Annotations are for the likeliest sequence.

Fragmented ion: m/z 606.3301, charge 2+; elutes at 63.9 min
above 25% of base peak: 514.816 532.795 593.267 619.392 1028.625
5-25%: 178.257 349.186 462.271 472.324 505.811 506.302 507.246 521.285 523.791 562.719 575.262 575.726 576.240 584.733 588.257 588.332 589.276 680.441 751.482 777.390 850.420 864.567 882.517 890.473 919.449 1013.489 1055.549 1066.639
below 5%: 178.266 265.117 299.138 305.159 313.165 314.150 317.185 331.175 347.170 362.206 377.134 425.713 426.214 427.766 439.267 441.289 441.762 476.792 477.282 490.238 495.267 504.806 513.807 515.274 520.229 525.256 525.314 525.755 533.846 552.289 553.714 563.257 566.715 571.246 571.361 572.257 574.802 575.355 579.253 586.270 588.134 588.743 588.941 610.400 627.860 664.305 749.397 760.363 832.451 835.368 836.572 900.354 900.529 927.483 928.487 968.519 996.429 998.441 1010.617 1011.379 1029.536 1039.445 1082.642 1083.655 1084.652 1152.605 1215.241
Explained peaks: y5 (619.39); y8 (968.52); y9 (1055.55); b5 (593.27); b6 (664.31); b7 (777.39); b8 (890.47); b9^2 (523.79); y2-NH3 (305.16); b5-H2O (575.26); b5-NH3 (576.24); b7-NH3 (760.36); b9-NH3^2 (515.27); a7 (749.40)
Candidates:
1) RSFSDALIRF (0.99)
Modified residues: none
Elemental formula: C55H86N16O15
Theoretical neutral mass: 1210.6459 Da
Matched intensity: 23%
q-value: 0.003
Source protein: Exocyst complex component 3-like protein (EXOC3L1, Q86VI1)
Measured neutral mass: 1210.646 Da
Residues whose order the peaks leave open: F3-D5

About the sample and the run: The sample comes from Homo sapiens. The sample: material: brain tumor tissue; clinical group: medulloblastoma; extract: HLA class I immunoprecipitation (W6/32). Digestion: none; peptides measured without protease treatment. Instrument = Orbitrap Fusion Lumos; fragmentation = CID.